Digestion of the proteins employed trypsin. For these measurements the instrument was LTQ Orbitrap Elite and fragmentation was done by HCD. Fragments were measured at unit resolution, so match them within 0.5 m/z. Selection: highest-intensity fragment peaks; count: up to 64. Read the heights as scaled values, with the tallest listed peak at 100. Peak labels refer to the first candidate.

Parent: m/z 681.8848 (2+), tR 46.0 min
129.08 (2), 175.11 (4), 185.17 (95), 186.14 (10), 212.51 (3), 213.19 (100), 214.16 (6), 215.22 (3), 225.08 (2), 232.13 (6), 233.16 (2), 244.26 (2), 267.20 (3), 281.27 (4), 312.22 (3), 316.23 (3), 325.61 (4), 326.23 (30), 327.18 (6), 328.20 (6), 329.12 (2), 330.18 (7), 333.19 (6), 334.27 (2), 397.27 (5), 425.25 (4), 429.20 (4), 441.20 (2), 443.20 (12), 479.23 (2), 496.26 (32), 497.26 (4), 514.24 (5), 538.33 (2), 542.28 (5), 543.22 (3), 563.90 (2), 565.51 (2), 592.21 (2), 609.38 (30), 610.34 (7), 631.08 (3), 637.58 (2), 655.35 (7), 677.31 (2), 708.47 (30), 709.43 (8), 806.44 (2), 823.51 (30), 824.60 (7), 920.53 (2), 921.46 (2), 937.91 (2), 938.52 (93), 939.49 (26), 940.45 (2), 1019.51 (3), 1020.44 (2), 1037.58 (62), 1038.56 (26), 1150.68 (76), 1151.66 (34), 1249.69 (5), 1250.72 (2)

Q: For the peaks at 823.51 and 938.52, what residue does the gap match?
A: The peaks are 115.01 apart, matching aspartate (D) with residue mass 115.03.

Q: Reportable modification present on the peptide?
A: No modifications to list.

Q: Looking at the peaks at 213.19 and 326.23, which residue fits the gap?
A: Peak-to-peak difference 113.04; matches leucine or isoleucine (L/I), residue mass 113.08.

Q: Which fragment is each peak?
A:
- y1, 175.11
- y2, 232.13
- y3, 333.19
- y4, 496.26
- y5, 609.38
- y6, 708.47
- y7, 823.51
- y8, 938.52
- y9, 1037.58
- y10, 1150.68
- y11, 1249.69
- b2, 213.19
- b3, 326.23
- b4, 425.25
- b6, 655.35
- y3-NH3, 316.23
- y4-NH3, 479.23
- y8-H2O, 920.53
- y8-NH3, 921.46
- y9-H2O, 1019.51
- a2, 185.17
- a4, 397.27
- y4 M+1, 497.26
- y5 M+1, 610.34
- y6 M+1, 709.43
- y7 M+1, 824.60
- y8 M+1, 939.49
- y9 M+1, 1038.56
- y10 M+1, 1151.66
- y11 M+1, 1250.72

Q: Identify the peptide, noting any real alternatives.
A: LVLVDDVIYTGR (confidence 99%)

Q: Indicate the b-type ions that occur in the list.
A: b2, b3, b4 and b6.

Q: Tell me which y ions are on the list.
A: y1, y2, y3, y4, y5, y6, y7, y8, y9, y10 and y11.

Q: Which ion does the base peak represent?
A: That's b2 at m/z 213.19, in other words the first 2 residues (LV), charge 1+.